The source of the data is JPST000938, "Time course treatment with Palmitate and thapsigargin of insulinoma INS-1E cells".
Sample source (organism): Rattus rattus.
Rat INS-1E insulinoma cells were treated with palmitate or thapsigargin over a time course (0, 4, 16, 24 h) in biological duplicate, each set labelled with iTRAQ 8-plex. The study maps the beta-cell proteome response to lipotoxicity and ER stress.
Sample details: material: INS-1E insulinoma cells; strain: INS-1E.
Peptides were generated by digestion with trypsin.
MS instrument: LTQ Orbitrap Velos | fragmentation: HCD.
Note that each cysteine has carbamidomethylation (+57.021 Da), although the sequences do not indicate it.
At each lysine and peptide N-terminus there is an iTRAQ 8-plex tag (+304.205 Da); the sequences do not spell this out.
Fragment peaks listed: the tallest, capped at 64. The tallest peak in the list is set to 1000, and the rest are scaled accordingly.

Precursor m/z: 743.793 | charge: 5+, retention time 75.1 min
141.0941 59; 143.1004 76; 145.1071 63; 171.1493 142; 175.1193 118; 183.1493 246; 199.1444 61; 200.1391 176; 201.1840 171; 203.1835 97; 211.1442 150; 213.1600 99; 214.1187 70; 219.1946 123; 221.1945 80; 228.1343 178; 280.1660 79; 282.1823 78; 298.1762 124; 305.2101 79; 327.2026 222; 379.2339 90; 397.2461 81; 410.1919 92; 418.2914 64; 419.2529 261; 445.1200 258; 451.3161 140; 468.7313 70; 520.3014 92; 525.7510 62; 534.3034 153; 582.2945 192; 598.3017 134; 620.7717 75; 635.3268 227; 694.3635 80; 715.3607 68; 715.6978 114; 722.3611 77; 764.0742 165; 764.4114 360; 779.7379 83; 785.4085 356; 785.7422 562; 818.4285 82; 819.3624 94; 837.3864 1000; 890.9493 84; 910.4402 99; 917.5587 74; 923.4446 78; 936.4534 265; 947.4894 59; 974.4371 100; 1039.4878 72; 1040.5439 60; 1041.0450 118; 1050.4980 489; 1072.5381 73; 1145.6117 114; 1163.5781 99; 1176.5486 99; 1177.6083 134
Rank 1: NTDSDVNLVVPLSVIKGDHEFNDYM(ox)IR, good, 90%
Formula: C149[13C]14H260N42[15N]2O52S; Calculated monoisotopic mass: 3713.9184 Da; Backbone bonds with an ion: 15 of 26; Protein: Cap-specific mRNA (nucleoside-2'-O-)-methyltransferase 1 (Cmtr1, Q5U2Z5); Location: 471-497; Residues the ladder does not order: P11-L12, S13-D18, H19-E20, F21-D23, Y24-I26
Peak annotations:
837.3864,b5
785.7422,y17^3+ isotope
1050.4980,b7
785.4085,y17^3+
936.4534,b6
419.2529,b1
183.1493,int PL-CO
635.3268,b3
327.2026,int VNL
228.1343,int NL
200.1391,int NL-CO
534.3034,y4-CH4SO
211.1442,int PL
171.1493,int VV-CO
1177.6083,y17^2+
598.3017,y4
298.1762,int PLS
1041.0450,y15-CH4SO^2+ isotope
175.1193,y1
715.6978,y15^3+ isotope
1145.6117,y17-CH4SO^2+
974.4371,y7
1163.5781,b8
213.1600,int LV
1176.5486,y9-CH4SO
910.4402,y7-CH4SO
520.3014,b2
818.4285,y18^3+
397.2461,int VPLS
694.3635,a4
280.1660,int PLS-H2O
305.2101,whole tag
722.3611,b4
620.7717,y9^2+
1072.5381,y15^2+
1039.4878,y8-CH4SO
214.1187,int VN
715.3607,y15^3+
199.1444,int VV
1040.5439,y15-CH4SO^2+